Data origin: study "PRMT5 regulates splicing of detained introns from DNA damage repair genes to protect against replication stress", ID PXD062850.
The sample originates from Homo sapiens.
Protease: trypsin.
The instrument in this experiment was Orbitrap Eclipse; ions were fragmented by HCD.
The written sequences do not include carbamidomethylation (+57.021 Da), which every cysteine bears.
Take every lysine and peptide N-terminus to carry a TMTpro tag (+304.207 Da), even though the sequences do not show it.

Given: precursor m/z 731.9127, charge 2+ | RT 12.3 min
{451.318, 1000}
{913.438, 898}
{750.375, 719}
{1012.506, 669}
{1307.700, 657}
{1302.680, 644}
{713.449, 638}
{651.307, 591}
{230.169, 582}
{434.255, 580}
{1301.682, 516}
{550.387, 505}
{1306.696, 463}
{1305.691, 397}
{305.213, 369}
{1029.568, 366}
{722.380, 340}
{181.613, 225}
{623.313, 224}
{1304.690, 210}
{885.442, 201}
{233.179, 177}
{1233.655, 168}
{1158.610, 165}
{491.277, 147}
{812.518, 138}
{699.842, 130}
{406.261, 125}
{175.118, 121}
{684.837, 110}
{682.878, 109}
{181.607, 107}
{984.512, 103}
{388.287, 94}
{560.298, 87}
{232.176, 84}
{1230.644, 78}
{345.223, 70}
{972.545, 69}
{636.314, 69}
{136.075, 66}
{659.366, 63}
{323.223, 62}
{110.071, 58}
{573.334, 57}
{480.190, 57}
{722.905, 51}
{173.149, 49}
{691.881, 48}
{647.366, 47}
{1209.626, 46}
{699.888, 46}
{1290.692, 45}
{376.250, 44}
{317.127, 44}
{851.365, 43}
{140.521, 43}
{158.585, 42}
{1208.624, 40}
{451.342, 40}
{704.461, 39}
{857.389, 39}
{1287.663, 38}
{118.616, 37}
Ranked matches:
- EGCVYVK	99%
Mods: only the fixed ones; Molecular formula: C53[13C]14H109N11[15N]4O18S; Theoretical neutral mass: 1461.8147 Da; Mass error: -2.6 ppm; Bond coverage: 6 of 6; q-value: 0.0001; Protein: Inner nuclear membrane protein Man1 (LEMD3, Q9Y2U8); Protein positions: 831-837; Neutral mass: 1461.811 Da
Fragment annotation:
136.075 → imm(Y)
305.213 → intact tag
317.127 → GCV internal
406.261 → a1
434.255 → b1
451.318 → y1
480.190 → GCVY internal
491.277 → b2
550.387 → y2
623.313 → a3
651.307 → b3
713.449 → y3
722.380 → a4
722.905 → p-H2O 2+
750.375 → b4
812.518 → y4
885.442 → a5
913.438 → b5
972.545 → y5
984.512 → a6
1012.506 → b6
1029.568 → y6